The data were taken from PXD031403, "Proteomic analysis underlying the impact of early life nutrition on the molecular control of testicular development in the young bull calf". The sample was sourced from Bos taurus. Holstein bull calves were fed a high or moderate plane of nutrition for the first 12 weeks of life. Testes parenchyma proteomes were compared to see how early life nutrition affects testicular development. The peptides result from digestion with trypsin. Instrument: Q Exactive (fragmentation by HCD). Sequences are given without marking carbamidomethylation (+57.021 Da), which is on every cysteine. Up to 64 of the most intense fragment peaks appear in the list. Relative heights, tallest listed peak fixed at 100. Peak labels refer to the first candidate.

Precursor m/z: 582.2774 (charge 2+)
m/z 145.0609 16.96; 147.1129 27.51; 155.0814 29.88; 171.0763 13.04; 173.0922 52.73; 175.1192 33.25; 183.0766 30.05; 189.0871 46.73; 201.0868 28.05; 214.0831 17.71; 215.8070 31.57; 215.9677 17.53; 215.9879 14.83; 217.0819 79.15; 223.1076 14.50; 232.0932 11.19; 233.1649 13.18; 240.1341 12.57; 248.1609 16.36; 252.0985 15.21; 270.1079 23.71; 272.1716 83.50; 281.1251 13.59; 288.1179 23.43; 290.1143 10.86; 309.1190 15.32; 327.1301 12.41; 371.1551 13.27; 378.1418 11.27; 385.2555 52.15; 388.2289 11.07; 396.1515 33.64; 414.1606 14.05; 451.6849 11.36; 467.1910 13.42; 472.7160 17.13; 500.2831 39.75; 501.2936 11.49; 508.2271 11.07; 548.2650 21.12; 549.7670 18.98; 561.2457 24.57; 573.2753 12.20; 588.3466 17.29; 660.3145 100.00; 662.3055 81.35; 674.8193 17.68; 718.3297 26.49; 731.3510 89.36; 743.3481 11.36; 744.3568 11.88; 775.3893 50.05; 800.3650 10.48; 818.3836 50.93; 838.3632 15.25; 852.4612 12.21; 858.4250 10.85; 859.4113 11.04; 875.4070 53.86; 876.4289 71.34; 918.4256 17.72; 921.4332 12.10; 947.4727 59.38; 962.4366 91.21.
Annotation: y1 175.1192; y3 388.2289; y4 548.2650; y5 662.3055; y6 775.3893; y7 876.4289; y8 947.4727; b2 217.0819; b3 288.1179; y7-H2O 858.4250; y7-NH3 859.4113; b3-H2O 270.1079; b4-H2O 371.1551; a2 189.0871; p-H2O 2+ 573.2753
Candidate: SEATLNCNVR
How sure: 99%
Also possible: none close
Modifications: only the fixed ones; Elemental formula: C45H78N16O18S; Monoisotopic mass: 1162.5401 Da; Matched intensity: 30%